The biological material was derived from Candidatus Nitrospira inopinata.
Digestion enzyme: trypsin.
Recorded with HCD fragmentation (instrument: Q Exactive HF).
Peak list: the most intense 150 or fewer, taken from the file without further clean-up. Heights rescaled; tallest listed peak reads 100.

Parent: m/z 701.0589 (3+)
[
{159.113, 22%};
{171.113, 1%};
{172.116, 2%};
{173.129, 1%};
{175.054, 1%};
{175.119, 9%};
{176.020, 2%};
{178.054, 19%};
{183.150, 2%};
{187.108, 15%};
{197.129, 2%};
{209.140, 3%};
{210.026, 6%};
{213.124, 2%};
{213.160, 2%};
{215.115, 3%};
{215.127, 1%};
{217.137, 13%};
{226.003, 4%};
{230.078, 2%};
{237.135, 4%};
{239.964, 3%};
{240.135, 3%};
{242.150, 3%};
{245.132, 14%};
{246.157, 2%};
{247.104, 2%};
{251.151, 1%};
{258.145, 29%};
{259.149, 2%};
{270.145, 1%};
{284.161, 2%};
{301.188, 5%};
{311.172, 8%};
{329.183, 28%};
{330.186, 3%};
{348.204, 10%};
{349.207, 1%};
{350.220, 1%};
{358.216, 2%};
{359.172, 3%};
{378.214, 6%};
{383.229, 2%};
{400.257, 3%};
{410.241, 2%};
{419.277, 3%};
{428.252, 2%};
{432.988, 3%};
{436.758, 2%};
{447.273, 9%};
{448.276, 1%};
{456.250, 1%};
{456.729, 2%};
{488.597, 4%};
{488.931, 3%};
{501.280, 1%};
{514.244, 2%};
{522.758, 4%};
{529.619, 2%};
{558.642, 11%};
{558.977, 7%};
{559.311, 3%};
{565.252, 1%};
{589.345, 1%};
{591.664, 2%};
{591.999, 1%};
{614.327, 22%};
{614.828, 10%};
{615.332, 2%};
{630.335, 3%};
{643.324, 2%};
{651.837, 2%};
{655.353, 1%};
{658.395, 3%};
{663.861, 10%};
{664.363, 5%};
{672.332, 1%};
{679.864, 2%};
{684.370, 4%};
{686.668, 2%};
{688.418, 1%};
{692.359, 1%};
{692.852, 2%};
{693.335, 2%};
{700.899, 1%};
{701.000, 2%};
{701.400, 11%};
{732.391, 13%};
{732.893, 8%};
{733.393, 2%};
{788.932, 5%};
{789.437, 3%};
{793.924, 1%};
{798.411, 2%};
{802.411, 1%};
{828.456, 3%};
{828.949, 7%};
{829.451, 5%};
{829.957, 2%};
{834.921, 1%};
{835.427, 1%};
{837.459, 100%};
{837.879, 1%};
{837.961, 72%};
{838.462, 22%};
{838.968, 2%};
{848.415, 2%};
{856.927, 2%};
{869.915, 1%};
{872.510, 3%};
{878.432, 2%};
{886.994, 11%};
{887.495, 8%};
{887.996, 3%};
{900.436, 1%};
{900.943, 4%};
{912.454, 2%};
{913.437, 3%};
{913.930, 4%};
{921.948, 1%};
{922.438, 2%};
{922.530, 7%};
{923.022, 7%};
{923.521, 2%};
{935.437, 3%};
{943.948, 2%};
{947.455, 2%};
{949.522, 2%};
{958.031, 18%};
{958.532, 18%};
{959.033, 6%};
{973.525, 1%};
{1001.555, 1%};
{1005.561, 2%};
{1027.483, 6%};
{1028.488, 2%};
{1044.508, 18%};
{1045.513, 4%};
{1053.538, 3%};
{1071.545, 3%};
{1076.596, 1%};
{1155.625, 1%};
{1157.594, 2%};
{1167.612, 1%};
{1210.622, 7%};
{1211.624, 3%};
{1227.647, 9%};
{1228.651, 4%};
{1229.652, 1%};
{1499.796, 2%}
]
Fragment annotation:
159.113 → a2
171.113 → internal-VA
175.119 → y1
187.108 → b2
197.129 → internal-VP
209.140 → internal-HV-CO
237.135 → internal-HV
240.135 → b3-H2O
242.150 → internal-VAA
251.151 → internal-LH
258.145 → b3
259.149 → b3 iso1
301.188 → a4
311.172 → b4-H2O
329.183 → b4
330.186 → b4 iso1
348.204 → internal-PLH
349.207 → internal-PLH iso1
350.220 → internal-LHV
400.257 → a5
410.241 → b5-H2O
428.252 → b5
436.758 → y8 2+
447.273 → internal-VPLH
448.276 → internal-VPLH iso1
501.280 → y9 2+
614.327 → y11 2+
614.828 → y11 2+ iso1
615.332 → y11 2+ iso2
655.353 → y12-NH3 2+
663.861 → y12 2+
664.363 → y12 2+ iso1
732.391 → y13 2+
732.893 → y13 2+ iso1
733.393 → y13 2+ iso2
788.932 → y14 2+
789.437 → y14 2+ iso1
828.456 → y15-H2O 2+
828.949 → y15-NH3 2+
829.451 → y15-NH3 2+ iso1
829.957 → y15-NH3 2+ iso2
837.459 → y15 2+
837.961 → y15 2+ iso1
838.462 → y15 2+ iso2
838.968 → y15 2+ iso3
872.510 → y8
886.994 → y16 2+
887.495 → y16 2+ iso1
887.996 → y16 2+ iso2
949.522 → y18-NH3 2+
958.031 → y18 2+
958.532 → y18 2+ iso1
959.033 → y18 2+ iso2
1001.555 → y9
1210.622 → y11-NH3
1211.624 → y11-NH3 iso1
1227.647 → y11
1228.651 → y11 iso1
1229.652 → y11 iso2
Top hit: SVAAVPLHVPEEGLGVNTRR
ID confidence: 99%
PTMs: none
Precursor error: +5.2 ppm
Explained intensity: 66%
Cleavages seen: 11 of 19
Protein: Bifunctional protein GlmU (glmU, A0A0S4KVV4)
Species: Candidatus Nitrospira
Measured neutral mass: 2100.155 Da
Order not shown by the fragments: S1-V2, P10-E11, G13-R19